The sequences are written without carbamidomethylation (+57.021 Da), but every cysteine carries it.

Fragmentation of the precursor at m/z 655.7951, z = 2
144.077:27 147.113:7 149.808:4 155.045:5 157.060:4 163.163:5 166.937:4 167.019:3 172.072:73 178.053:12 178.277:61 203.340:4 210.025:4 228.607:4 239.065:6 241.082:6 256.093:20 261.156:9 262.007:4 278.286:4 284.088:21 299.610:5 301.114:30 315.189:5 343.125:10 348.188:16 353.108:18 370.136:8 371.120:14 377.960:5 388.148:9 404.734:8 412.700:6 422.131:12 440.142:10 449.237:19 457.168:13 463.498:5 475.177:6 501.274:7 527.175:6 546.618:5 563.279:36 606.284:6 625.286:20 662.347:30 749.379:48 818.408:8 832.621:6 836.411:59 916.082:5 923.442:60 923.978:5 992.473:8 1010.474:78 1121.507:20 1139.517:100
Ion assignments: 144.077 = a1 | 147.113 = y1 | 172.072 = b1 | 261.156 = y2 | 284.088 = b2-NH3 | 301.114 = b2 | 348.188 = y3 | 370.136 = b3-H2O | 371.120 = b3-NH3 | 388.148 = b3 | 449.237 = y4 | 457.168 = b4-H2O | 475.177 = b4 | 563.279 = y5 | 662.347 = y6 | 749.379 = y7 | 818.408 = y8-H2O | 836.411 = y8 | 923.442 = y9 | 992.473 = y10-H2O | 1010.474 = y10 | 1121.507 = y11-H2O | 1139.517 = y11
Proposed peptide: [+43.0058]-QESSSSVNTSNK
Assignment confidence: strong
Modifications: carbamylation on the N-terminus
Precursor error: +0.8 ppm
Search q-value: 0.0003
Source protein: Tyrosine-protein phosphatase non-receptor type 13 (PTPN13, Q12923)
Location: 1339-1350
Organism: Homo sapiens

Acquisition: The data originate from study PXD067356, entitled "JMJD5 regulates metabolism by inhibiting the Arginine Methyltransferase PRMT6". Organisms in this study: Homo sapiens and Mus musculus. The protease used was trypsin. Instrument = Orbitrap Fusion Lumos; fragmentation = HCD.